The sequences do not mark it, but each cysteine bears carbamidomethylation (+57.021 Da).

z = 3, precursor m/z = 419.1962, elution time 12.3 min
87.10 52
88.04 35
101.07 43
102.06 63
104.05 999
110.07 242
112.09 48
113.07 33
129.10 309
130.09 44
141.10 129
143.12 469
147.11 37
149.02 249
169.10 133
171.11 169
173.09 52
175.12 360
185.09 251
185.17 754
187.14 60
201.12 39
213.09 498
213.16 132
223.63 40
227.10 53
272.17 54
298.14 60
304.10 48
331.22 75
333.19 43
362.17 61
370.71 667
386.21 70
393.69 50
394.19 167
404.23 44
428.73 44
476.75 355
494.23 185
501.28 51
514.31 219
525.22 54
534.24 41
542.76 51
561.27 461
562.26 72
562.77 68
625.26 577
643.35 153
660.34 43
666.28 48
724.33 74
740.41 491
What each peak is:
m/z 175.12: y1 +R
m/z 272.17: y2 +P
m/z 386.21: y3 +N
m/z 514.31: y4 +K
m/z 643.35: y5 +E
m/z 740.41: y6 +P
m/z 370.71: y6^2
m/z 476.75: y8^2 +PD
m/z 562.77: y10^2 +GD
m/z 304.10: b3 +MGD
m/z 88.04: immonium D
m/z 102.06: immonium E
m/z 104.05: immonium M
m/z 112.09: immonium R-NH3
Possible identities:
1. MGDPDPEKNPR | very strong, 99%
Mods: none; Chemical formula: C51H82N16O19S; Calculated mass: 1254.5663 Da; Bond coverage: 8 of 10; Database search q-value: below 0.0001; Source protein: Probable transcriptional regulatory protein Pden_1905 (Pden_1905, A1B3A6); Residues: 38-48; Protein's organism: Paracoccus denitrificans; Neutral mass: 1254.567 Da; Order taken from the database: G2-D3, P4-D5

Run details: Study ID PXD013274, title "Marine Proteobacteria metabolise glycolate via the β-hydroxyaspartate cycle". The sample was prepared from Paracoccus denitrificans PD1222. Sample conditions: strain: PD1222; material: cells; time: mid-exponential phase; extract: SDS lysate, tryptic peptides (SP3). The enzyme used for digestion was trypsin. Source instrument: Q Exactive.